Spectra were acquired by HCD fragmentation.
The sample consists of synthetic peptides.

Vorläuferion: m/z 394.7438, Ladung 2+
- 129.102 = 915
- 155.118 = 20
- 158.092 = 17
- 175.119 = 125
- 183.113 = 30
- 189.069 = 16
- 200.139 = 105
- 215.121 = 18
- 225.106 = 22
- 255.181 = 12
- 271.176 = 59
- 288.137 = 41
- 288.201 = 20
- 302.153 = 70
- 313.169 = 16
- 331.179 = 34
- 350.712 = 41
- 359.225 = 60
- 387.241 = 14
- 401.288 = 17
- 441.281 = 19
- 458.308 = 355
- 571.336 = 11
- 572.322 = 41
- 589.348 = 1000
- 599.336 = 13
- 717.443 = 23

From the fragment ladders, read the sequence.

The 2+ precursor at m/z 394.7438 corresponds to a neutral mass of 787.473 Da.

y series, reading in from the C-terminus, initial value water plus a proton (19.018):
y1 175.119: +156.101 = R
y2 288.201: +113.082 = L/I
y3 401.288: +113.087 = L/I
y4 458.308: +57.020 = G
y5 589.348: +131.040 = M
y6 717.443: +128.095 = K
Going from the last y ion to the whole peptide (MH+): 71.04 = A

From a start of one proton (1.007), the b ions read from the N-terminal end:
b2 200.139: +199.132 = possibly A + K (order not shown)
b3 331.179: +131.040 = M

Match = AKMGLLR, mass (calc.) = 787.474 Da. These steps cannot tell L from I.

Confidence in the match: 99%
Fragment matches:
| m/z | ion |
|---|---|
| 175.119 | y(1) |
| 288.201 | y(2) |
| 401.288 | y(3) |
| 458.308 | y(4) |
| 589.348 | y(5) |
| 717.443 | y(6) |
| 359.225 | y(6)++ |
| 200.139 | b(2) |
| 331.179 | b(3) |
| 158.092 | y(1)-NH3 |
| 271.176 | y(2)-NH3 |
| 441.281 | y(4)-NH3 |
| 572.322 | y(5)-NH3 |
| 350.712 | y(6)-NH3++ |
| 183.113 | b(2)-NH3 |
| 313.169 | b(3)-H2O |
| 189.069 | internal MG |
| 302.153 | internal MGL |